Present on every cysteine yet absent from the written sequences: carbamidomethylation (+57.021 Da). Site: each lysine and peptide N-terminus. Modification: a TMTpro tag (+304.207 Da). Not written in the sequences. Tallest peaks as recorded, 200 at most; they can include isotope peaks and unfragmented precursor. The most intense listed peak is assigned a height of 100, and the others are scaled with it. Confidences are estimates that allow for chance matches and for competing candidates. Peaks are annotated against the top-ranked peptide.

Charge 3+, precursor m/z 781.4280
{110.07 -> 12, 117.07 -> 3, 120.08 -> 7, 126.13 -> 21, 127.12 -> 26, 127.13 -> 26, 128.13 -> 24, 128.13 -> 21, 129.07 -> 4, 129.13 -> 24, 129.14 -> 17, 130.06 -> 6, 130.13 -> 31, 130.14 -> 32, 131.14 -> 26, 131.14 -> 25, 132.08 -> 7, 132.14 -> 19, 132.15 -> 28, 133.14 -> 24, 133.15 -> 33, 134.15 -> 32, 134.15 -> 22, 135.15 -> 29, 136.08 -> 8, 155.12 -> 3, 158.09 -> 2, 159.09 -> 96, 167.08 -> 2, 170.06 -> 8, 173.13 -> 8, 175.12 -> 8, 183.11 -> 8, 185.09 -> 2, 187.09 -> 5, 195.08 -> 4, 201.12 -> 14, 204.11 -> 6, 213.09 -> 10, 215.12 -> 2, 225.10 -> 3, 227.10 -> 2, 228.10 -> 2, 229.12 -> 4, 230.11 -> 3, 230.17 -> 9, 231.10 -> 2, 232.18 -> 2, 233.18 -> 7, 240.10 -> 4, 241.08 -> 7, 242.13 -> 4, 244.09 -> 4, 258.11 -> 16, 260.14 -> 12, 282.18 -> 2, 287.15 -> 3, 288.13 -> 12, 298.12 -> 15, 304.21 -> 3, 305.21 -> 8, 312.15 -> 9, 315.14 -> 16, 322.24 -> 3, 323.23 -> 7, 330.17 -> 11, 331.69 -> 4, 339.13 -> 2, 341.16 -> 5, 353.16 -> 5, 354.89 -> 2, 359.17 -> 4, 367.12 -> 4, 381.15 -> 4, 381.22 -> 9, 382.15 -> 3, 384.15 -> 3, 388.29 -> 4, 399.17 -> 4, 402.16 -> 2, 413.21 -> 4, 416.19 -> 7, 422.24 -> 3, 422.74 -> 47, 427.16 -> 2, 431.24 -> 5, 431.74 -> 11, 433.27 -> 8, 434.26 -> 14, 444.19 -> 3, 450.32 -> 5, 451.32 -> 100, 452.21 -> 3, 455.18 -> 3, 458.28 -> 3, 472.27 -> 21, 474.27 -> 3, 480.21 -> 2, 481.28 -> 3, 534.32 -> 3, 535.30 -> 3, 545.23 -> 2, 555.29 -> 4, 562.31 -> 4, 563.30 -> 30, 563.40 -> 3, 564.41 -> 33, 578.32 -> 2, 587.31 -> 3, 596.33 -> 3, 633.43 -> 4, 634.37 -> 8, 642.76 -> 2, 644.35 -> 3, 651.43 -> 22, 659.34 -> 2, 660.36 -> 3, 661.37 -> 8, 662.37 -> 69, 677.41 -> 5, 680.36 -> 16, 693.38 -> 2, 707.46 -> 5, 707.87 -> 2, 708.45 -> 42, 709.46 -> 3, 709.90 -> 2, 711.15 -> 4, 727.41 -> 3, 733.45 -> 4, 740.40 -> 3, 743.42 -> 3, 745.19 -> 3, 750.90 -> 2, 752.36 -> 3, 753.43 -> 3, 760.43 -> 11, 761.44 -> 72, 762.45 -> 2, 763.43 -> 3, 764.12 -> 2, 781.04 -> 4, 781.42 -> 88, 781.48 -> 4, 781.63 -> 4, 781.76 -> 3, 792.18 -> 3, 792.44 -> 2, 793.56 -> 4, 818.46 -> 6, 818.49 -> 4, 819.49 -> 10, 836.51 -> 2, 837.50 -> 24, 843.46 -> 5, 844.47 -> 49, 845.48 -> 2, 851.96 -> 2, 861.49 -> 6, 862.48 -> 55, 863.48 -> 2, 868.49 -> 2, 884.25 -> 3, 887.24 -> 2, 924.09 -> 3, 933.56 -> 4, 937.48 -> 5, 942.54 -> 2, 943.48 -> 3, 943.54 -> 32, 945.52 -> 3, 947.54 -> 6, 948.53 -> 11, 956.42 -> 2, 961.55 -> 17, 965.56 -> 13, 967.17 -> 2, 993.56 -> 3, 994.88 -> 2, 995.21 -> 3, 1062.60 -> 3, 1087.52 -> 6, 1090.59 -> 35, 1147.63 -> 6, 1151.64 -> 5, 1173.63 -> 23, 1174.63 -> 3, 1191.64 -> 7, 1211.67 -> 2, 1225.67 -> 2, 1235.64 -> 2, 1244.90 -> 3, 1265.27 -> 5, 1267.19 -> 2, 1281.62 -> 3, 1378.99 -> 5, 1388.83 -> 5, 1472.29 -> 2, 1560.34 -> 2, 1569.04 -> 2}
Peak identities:
* 126.13 = tag reporter
* 127.12 = tag reporter
* 127.13 = tag reporter
* 128.13 = tag reporter
* 128.13 = tag reporter
* 129.13 = tag reporter
* 129.14 = tag reporter
* 130.13 = tag reporter
* 130.14 = tag reporter
* 131.14 = tag reporter
* 131.14 = tag reporter
* 132.14 = tag reporter
* 132.15 = tag reporter
* 133.14 = tag reporter
* 133.15 = tag reporter
* 134.15 = tag reporter
* 134.15 = tag reporter
* 135.15 = tag reporter
* 159.09 = imm(W)
* 173.13 = internal-VT-CO
* 183.11 = internal-VT-H2O
* 201.12 = internal-VT
* 213.09 = internal-ET-H2O
* 229.12 = internal-EV
* 230.11 = internal-QE-CO
* 231.10 = internal-ET
* 240.10 = internal-QE-H2O
* 258.11 = internal-QE
* 260.14 = internal-TW-CO
* 287.15 = internal-WQ-CO
* 288.13 = internal-TW
* 305.21 = cleaved tag
* 312.15 = internal-TVE-H2O
* 315.14 = internal-WQ
* 330.17 = internal-TVE
* 402.16 = internal-QEGS
* 416.19 = internal-TWQ
* 434.26 = b1
* 451.32 = y1
* 474.27 = y6-H2O^2
* 535.30 = a2
* 545.23 = internal-ETWQ
* 563.30 = b2
* 564.41 = y2
* 633.43 = y3-H2O
* 634.37 = a3
* 644.35 = b3-H2O
* 651.43 = y3
* 662.37 = b3
* 708.45 = y4
* 709.46 = y4+i
* 743.42 = b4-H2O
* 761.44 = b4
* 819.49 = y5-H2O
* 837.50 = y5
* 844.47 = b5-H2O
* 862.48 = b5
* 863.48 = b5+i
* 933.56 = a6
* 943.54 = b6-H2O
* 947.54 = y6-H2O
* 948.53 = y6-NH3
* 961.55 = b6
* 965.56 = y6
* 1062.60 = a7
* 1090.59 = b7
* 1151.64 = y7
* 1173.63 = b8-H2O
* 1174.63 = b8-H2O+i
* 1191.64 = b8
* 1235.64 = y8-NH3
Matches: {"EEVVTVETWQEGSLK": 0.99}
Modified residues: only the fixed ones; Formula: C92[13C]14H170N20[15N]4O34; Mass error: -1.7 ppm; Backbone bonds with an ion: 14 of 14; Species: Homo sapiens

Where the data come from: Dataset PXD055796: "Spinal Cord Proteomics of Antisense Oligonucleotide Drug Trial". Material from Homo sapiens was analysed. Sample conditions: run type: fraction series; material: spinal cord tissue; extract: high-pH reversed-phase peptide fraction; fraction: 62. Protein digestion was performed with trypsin. Instrument and fragmentation method: Orbitrap Astral, HCD.